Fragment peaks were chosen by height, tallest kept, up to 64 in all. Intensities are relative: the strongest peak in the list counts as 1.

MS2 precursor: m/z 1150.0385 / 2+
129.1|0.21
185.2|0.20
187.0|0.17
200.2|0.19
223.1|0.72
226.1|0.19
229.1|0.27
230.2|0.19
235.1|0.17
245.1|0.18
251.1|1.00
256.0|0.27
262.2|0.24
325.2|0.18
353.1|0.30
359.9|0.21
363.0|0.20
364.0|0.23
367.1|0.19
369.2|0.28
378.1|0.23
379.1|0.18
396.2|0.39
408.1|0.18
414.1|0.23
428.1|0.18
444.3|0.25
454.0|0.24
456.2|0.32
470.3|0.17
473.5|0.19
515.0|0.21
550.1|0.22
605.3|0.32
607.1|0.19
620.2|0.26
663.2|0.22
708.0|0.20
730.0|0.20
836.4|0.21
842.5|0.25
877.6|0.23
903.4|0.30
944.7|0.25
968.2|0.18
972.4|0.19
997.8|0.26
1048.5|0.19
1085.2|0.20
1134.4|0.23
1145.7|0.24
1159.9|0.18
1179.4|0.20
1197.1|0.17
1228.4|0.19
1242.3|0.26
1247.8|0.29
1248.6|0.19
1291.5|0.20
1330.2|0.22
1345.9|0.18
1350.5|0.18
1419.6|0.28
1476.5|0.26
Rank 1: HLYT[Phospho]LDGGDIINALCFSPNR, 95%
PTMs: phosphorylation on T4
Formula: C98H152N27O33PS
Theoretical neutral mass: 2298.0504 Da
Explained intensity: 27%
From protein: Small ribosomal subunit protein RACK1 (Rack1, P63245)
Position in protein: 226-245
Taxon: Rattus norvegicus
Neutral mass: 2298.062 Da
Peak labels:
223.1	a2
251.1	b2
369.2	y3-NH3
396.2	b3-H2O
414.1	b3
456.2	y4-NH3
620.2	y5
836.4	y7
1134.4	y10
1419.6	y13
1476.5	y14

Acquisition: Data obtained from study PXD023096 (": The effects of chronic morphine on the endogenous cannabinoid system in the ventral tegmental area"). Species: Rattus norvegicus. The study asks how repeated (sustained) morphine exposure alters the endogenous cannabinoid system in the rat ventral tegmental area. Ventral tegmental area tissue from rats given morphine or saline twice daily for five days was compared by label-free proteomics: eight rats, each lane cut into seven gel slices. The sample: strain: Sprague Dawley; material: ventral tegmental area tissue; extract: RIPA lysate, SDS-PAGE in-gel trypsin digest. The mass spectrometer used for acquisition was Orbitrap Fusion Lumos. Fragment m/z values are accurate only to about 0.5.